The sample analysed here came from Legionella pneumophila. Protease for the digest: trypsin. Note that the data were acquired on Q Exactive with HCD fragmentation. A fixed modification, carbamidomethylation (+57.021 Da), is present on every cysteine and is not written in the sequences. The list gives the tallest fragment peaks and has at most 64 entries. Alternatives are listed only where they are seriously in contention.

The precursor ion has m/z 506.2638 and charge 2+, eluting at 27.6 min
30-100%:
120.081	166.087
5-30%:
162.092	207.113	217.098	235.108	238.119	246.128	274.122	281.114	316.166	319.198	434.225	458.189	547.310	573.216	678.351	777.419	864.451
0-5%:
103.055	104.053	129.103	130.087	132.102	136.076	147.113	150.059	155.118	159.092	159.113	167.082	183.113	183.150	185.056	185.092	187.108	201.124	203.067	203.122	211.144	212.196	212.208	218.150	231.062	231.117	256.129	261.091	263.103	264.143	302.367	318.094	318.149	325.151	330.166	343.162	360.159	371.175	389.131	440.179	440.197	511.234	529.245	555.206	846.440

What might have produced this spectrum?
FSVMLDTAK
Reliability: 0.99
Competing matches: none

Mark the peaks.
147.113 -> y1 | 218.150 -> y2 | 319.198 -> y3 | 434.225 -> y4 | 547.310 -> y5 | 678.351 -> y6 | 777.419 -> y7 | 864.451 -> y8 | 235.108 -> b2 | 129.103 -> y1-H2O | 130.087 -> y1-NH3 | 201.124 -> y2-NH3 | 846.440 -> y8-H2O | 217.098 -> b2-H2O | 316.166 -> b3-H2O | 207.113 -> a2 | 159.113 -> int(SV-CO) | 187.108 -> int(SV) | 203.122 -> int(VM-CO) | 231.117 -> int(VM) | 318.149 -> int(SVM) | 330.166 -> int(LDT) | 360.159 -> int(MLD) | 104.053 -> Imm-M | 120.081 -> Imm-F